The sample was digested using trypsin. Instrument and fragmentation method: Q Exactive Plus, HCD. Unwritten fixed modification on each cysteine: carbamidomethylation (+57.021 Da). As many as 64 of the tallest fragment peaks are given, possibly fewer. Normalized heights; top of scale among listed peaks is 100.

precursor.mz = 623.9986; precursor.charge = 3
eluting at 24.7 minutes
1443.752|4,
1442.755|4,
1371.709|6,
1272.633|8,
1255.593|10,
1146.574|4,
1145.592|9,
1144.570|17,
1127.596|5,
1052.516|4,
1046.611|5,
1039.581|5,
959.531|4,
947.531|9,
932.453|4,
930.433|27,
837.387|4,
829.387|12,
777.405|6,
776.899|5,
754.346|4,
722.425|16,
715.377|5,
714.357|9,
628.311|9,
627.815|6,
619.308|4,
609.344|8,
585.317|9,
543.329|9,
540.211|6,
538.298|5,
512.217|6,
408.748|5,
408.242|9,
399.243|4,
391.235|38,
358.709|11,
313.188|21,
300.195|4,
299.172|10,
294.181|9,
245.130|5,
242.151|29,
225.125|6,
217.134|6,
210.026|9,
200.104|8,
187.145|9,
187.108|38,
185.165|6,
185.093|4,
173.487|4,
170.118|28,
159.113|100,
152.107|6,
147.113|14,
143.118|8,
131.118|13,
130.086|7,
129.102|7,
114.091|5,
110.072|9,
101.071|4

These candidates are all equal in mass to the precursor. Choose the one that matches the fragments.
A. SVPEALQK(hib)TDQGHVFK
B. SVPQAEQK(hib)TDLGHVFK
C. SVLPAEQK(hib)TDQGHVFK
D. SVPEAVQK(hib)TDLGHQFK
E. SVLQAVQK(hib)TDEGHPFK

Option: E; peptide: SVLQAVQK(hib)TDEGHPFK.

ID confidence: very likely
Peaks accounted for:
imm(Q): 101.071
imm(H): 110.072
y(1)-H2O: 129.102
y(1)-NH3: 130.086
y(1): 147.113
a(2): 159.113
b(2): 187.108
internal-QA: 200.104
internal-PF-CO: 217.134
internal-LQ: 242.151
internal-PF: 245.130
y(2): 294.181
internal-QAV: 299.172
b(3): 300.195
internal-LQA: 313.188
y(3): 391.235
y(5): 585.317
y(10)-H2O(2+): 627.815
y(10)-NH3(2+): 628.311
y(6): 714.357
y(13)-H2O(2+): 776.899
y(13)-H2O(2+) M+1: 777.405
y(7): 829.387
y(8): 930.433
y(9): 1144.570
y(10)-NH3: 1255.593
y(10): 1272.633
y(11): 1371.709